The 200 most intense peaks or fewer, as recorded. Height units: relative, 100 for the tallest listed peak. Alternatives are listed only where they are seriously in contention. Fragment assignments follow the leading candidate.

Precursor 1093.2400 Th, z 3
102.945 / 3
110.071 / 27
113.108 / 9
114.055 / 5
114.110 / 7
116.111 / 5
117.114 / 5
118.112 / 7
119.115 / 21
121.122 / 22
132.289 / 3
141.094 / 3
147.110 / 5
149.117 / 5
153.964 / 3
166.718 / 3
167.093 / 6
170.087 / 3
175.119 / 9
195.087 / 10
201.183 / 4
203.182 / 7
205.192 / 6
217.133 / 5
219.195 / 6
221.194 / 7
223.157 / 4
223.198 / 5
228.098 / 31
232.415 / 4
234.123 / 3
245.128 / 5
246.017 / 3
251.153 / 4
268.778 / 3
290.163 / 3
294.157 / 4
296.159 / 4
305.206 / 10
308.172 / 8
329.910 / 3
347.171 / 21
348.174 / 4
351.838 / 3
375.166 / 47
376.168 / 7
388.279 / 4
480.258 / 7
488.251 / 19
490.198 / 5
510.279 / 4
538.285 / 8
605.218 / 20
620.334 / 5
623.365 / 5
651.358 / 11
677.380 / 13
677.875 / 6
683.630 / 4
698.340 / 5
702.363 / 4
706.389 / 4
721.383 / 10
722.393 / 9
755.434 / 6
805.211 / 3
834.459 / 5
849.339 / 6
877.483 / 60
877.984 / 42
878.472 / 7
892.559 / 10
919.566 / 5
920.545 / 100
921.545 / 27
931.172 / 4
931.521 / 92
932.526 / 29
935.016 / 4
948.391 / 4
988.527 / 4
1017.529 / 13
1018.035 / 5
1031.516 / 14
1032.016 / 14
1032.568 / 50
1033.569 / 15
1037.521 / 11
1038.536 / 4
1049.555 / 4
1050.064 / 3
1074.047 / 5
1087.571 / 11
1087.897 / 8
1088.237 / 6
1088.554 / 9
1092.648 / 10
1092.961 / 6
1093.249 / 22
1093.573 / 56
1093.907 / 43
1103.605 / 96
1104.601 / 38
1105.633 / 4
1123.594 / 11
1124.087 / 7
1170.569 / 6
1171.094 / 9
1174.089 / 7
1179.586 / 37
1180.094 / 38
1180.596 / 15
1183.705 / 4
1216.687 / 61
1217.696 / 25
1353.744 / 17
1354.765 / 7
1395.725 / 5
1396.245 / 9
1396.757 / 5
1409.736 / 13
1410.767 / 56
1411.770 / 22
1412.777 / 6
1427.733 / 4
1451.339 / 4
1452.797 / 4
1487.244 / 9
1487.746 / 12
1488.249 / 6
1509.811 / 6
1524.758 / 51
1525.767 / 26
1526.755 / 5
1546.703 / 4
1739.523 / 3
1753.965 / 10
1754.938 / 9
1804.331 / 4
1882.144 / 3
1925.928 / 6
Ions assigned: 175.12 = y1 | 620.33 = y6 | 721.38 = y7 | 834.46 = y8 | 931.52 = y9 | 1032.57 = y10 | 1103.61 = y11 | 1216.69 = y12 | 1353.74 = y13 | 677.38 = y13^2 | 1410.77 = y14 | 755.43 = y15^2 | 1753.97 = y17 | 877.48 = y17^2 | 1179.59 = y22^2 | 1395.73 = y23^2 | 228.10 = b2 | 375.17 = b3 | 488.25 = b4 | 920.55 = b5 | 1409.74 = b9 | 1524.76 = b10 | 1031.52 = b15^2 | 1123.59 = b17^2 | 1174.09 = b18^2 | 1170.57 = y22-H2O^2 | 347.17 = a3 | 892.56 = a5 | 1087.57 = precursor-NH3^3 | 1093.25 = precursor^3 | 167.09 = int(GH-CO) | 195.09 = int(GH) | 217.13 = int(PF-CO) | 245.13 = int(PF) | 294.16 = int(VGH) | 308.17 = int(GHL) | 605.22 = int(PYNDD) | 651.36 = int(PFVGHL) | 110.07 = imm. H | 113.11 = reporter ion | 114.11 = reporter ion | 116.11 = reporter ion | 117.11 = reporter ion | 118.11 = reporter ion | 119.12 = reporter ion | 121.12 = reporter ion | 348.17 = a3 iso1 | 376.17 = b3 iso1 | 722.39 = y7 iso1 | 877.98 = y17^2 iso1 | 921.55 = b5 iso1 | 932.53 = y9 iso1 | 1032.02 = b15^2 iso1 | 1033.57 = y10 iso1 | 1087.90 = precursor-NH3^3 iso1 | 1088.24 = precursor-NH3^3 iso2 | 1104.60 = y11 iso1 | 1124.09 = b17^2 iso1 | 1180.09 = y22^2 iso1 | 1180.60 = y22^2 iso2 | 1217.70 = y12 iso1 | 1411.77 = y14 iso1 | 1412.78 = y14 iso2 | 1525.77 = b10 iso1
Candidate: (ac)-ANFIK(itraq8)PYNDDPFVGHLATPITSSAVTR
Confidence: confident
Other contenders: none
Chemical formula: C142[13C]7H229N38[15N]O44; Calculated monoisotopic mass: 3276.7086 Da; Share of listed intensity explained: 74%; Cleavages seen: 17 of 26; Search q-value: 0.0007; From protein: Photosystem I reaction center subunit XI (psaL, A0T0M6); Position in protein: 2-28; Precursor neutral mass: 3276.698 Da; Order not shown by the fragments: A1-N2, P6-D9, P11-F12, S22-T26

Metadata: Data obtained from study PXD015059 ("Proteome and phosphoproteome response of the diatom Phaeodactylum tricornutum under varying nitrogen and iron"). Sample origin: Phaeodactylum tricornutum. The sample: material: cells. The proteins had been digested by trypsin. What were the spectra measured on? LTQ Orbitrap Velos.